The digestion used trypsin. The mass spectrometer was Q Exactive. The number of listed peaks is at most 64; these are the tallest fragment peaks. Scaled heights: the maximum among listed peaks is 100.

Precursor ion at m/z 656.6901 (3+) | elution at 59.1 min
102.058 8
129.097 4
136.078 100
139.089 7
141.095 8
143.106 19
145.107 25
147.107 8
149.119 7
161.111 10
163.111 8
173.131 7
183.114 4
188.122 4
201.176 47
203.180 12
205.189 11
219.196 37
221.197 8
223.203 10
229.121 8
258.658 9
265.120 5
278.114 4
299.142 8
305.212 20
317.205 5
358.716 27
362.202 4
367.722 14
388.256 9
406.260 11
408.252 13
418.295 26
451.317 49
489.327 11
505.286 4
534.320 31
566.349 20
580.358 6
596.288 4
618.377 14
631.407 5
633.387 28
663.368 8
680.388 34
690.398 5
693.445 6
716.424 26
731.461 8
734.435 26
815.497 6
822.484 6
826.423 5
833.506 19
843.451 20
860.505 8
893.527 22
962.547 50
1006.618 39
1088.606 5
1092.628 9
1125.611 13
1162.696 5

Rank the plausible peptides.
[iTRAQ8plex]-TQVTVEYYNDK[iTRAQ8plex]
Probability: 0.99

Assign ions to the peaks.
136.078 [imm Y], 962.547 [b6], 451.317 [y1], 680.388 [y3], 534.320 [b2], 633.387 [b3], 716.424 [b4-H2O], 734.435 [b4], 566.349 [y2], 305.212 [intact tag], 843.451 [y4], 833.506 [b5], 1125.611 [b7], 406.260 [b1], 663.368 [y3-NH3], 815.497 [b5-H2O], 826.423 [y4-NH3], 278.114 [YN internal]

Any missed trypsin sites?
It has none.

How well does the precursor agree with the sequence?
The deviation from the calculated m/z of 656.6893 is +1.2 ppm.